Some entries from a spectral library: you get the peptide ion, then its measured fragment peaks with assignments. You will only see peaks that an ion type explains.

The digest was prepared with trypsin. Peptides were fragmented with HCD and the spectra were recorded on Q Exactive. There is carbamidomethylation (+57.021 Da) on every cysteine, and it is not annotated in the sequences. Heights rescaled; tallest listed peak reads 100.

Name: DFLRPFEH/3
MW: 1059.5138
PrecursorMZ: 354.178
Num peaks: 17
110.072 88 imm. H
112.088 6 imm. R-NH3
120.081 72 imm. F
156.077 100 y1+
217.135 6 internal PF-CO
235.108 97 a2+
245.129 6 internal PF
263.104 6 b2+
267.110 14 y2-H2O+
270.193 16 internal LR
285.121 9 y2+
343.175 30 y5++
399.717 73 y6++
432.190 8 y3+
473.252 6 y7++
514.314 7 internal FLRP
529.239 12 y4+
Confidence: very high